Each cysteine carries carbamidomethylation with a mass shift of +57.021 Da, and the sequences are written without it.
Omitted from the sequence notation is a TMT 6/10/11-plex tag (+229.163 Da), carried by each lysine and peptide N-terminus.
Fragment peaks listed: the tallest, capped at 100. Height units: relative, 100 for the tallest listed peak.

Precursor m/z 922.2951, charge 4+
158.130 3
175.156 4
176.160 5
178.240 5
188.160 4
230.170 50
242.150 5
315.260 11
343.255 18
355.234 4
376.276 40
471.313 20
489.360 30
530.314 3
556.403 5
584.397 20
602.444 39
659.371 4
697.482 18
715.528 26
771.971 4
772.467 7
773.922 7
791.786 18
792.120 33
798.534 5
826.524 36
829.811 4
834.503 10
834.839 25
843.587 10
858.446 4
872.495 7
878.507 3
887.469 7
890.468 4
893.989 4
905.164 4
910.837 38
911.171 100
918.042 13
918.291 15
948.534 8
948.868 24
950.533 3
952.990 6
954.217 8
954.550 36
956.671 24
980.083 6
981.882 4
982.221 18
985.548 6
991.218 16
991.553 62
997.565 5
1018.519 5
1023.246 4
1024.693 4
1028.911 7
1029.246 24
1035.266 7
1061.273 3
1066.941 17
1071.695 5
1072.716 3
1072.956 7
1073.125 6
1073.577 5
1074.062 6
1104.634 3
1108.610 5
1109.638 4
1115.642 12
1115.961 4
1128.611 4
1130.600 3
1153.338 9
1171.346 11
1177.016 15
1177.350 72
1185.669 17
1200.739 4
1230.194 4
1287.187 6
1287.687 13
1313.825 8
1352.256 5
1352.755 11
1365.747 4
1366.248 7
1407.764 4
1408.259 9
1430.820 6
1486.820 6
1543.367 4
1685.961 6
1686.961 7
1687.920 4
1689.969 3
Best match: LQLLEPFDKWDGKDLEDLQILIK
ID confidence: 0.99
Alternatives: nothing close
Backbone bonds with an ion: 16 of 22 | Source protein: Aconitate hydratase, mitochondrial (ACO2, A0ABI8ADN6) | Protein's organism: Felis catus
Explained peaks: 230.17 (tag ion) | 315.26 (a1) | 343.26 (b1) | 355.23 (int(QLL)) | 376.28 (y1) | 471.31 (b2) | 489.36 (y2) | 530.31 (int(DGK)) | 556.40 (a3) | 584.40 (b3) | 602.44 (y3) | 659.37 (int(DKW)) | 697.48 (b4) | 715.53 (y4) | 771.97 (b9²⁺) | 772.47 (b9²⁺ isotope) | 791.79 (b14³⁺) | 792.12 (b14³⁺ isotope) | 798.53 (a5) | 826.52 (b5) | 834.50 (y15³⁺) | 834.84 (y15³⁺ isotope) | 843.59 (y5) | 872.50 (b16³⁺) | 910.84 (b17³⁺) | 911.17 (b17³⁺ isotope) | 918.04 (precursor-NH3⁴⁺) | 918.29 (precursor-NH3⁴⁺ isotope) | 948.53 (b18³⁺) | 948.87 (b18³⁺ isotope) | 954.22 (y18³⁺) | 956.67 (y6) | 991.22 (b19³⁺) | 1018.52 (int(PFDKWD)) | 1028.91 (b20³⁺) | 1029.25 (b20³⁺ isotope) | 1071.70 (y7) | 1185.67 (b8) | 1200.74 (y8) | 1313.83 (y9) | 1365.75 (b17²⁺) | 1366.25 (b17²⁺ isotope) | 1430.82 (y18²⁺) | 1543.37 (y20-NH3²⁺)

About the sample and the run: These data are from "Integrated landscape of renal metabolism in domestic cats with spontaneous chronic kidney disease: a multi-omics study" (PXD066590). The sample comes from Felis catus. Sample conditions: material: kidney medulla. Enzyme used for proteolysis: trypsin. Instrument = Orbitrap Fusion Lumos.